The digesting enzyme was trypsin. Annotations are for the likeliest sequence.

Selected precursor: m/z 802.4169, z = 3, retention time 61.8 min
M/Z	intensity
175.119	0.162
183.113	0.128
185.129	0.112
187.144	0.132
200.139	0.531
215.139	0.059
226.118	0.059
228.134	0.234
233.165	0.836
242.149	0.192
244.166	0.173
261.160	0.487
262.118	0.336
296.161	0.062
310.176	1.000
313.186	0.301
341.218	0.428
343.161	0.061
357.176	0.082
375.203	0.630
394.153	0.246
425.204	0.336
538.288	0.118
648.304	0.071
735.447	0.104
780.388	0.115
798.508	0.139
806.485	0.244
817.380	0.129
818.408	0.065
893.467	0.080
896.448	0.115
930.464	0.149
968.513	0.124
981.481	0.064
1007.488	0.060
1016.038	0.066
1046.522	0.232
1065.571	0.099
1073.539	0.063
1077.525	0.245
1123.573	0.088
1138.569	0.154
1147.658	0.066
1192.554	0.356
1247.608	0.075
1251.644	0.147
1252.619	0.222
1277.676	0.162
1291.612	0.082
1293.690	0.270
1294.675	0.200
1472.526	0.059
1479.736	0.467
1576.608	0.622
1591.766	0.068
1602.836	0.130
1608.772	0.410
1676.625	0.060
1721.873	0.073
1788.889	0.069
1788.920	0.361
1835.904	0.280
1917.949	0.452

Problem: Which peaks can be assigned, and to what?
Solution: 310.176: y2, 425.204: y3, 538.288: y4, 780.388: y6, 893.467: y7, 1277.676: y10, 1602.836: y13, 1788.920: y15, 1917.949: y16, 1016.038: y17²⁺, 261.160: b2, 375.203: b3, 1721.873: b15-H2O, 233.165: a2, 357.176: int NIE

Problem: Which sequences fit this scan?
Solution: IFNIEGEPLDRVEINQIDYK
ID confidence: 99%

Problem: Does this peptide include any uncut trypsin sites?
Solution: Uncut after R11; total 1.

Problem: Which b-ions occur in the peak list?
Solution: b2 and b3.

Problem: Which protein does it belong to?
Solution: Ig-like domain-containing protein (A0A5K4FAN4), residues 703 to 722.

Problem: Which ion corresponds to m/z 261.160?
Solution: The peak at m/z 261.160 is b2: the first 2 residues (IF), charge 1+.